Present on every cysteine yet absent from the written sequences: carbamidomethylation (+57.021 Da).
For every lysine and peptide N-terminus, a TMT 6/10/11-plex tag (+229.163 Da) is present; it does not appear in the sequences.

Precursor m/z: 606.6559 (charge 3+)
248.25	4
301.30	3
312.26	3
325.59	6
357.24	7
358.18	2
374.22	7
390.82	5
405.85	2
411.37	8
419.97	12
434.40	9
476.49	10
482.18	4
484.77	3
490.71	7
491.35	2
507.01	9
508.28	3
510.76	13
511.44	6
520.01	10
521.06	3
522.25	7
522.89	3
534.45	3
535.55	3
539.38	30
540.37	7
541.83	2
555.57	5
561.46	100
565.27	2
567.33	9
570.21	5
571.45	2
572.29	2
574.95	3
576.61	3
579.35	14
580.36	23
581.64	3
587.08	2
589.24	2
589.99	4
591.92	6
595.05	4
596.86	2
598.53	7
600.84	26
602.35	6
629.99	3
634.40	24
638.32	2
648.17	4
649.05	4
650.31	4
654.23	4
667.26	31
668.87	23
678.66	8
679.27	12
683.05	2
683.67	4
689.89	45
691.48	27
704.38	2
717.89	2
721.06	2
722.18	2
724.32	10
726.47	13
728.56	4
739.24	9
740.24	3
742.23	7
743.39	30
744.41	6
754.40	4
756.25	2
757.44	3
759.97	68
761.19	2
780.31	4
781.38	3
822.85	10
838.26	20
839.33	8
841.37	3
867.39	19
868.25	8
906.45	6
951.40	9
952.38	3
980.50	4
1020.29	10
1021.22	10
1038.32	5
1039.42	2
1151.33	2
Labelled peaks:
482.18 y4
539.38 y5
667.26 y6
780.31 y7
867.39 y8
434.40 y8^2+
980.50 y9
490.71 y9^2+
579.35 b3
739.24 b4
838.26 b5
951.40 b6
520.01 b7^2+
668.87 b10^2+
822.85 b13^2+
522.25 y5-NH3
650.31 y6-NH3
510.76 b7-H2O^2+
567.33 b8-H2O^2+
600.84 p-H2O^3+
740.24 b4 13C
839.33 b5 13C
868.25 y8 13C
952.38 b6 13C
Potential peptides:
1) GYECVLSIQGAVHR (prob. 99%)
Chemical formula: C76[13C]4H129N22[15N]O23S; Matched intensity: 31%; Bond coverage: 9 of 13; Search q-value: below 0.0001; From protein: Plexin-A2 (Plxna2, P70207); Species: Mus musculus; Neutral mass: 1816.946 Da

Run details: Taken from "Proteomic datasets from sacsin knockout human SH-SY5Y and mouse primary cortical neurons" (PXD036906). This sample is of Mus musculus origin. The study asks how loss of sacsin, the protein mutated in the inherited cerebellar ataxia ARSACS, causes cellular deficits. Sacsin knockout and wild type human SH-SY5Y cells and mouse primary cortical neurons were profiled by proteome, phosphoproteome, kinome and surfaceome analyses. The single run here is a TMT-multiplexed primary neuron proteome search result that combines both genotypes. Cleaved with trypsin. Tandem mass spectra were obtained by CID. Fragment masses are of low resolution, good to about 0.5 m/z.